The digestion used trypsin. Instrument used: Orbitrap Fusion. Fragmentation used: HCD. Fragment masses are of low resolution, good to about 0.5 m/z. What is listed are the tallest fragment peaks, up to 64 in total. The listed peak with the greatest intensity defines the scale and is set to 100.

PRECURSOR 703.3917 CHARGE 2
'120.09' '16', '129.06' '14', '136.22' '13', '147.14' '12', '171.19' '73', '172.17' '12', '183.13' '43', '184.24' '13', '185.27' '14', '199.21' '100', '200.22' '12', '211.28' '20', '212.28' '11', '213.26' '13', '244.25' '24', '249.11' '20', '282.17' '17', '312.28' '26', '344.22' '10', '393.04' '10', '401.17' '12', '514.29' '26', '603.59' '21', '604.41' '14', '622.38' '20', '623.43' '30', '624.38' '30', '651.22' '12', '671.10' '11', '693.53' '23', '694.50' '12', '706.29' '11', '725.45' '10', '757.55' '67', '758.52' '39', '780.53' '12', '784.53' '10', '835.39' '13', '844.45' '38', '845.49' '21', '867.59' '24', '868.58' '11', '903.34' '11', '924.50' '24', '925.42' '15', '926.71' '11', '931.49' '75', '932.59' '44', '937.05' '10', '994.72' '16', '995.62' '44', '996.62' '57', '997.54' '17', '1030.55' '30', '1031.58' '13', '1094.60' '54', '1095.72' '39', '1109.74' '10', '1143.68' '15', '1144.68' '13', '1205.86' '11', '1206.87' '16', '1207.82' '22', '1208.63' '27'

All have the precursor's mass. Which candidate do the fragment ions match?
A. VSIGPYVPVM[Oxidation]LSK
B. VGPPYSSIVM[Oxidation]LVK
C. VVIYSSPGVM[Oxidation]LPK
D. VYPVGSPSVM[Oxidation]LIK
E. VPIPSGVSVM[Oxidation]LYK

Option C. Tally of matched b and y ions: 1 for A, 2 for B, 11 for C, 4 for D and 1 for E.

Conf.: confident, 99%
Matched peaks: 136.22 imm(Y); 147.14 y1; 171.19 a2; 199.21 b2; 244.25 y2; 312.28 b3; 603.59 y5; 757.55 y7; 758.52 y7 isotope; 844.45 y8; 845.49 y8 isotope; 931.49 y9; 932.59 y9 isotope; 1094.60 y10; 1095.72 y10 isotope; 1207.82 y11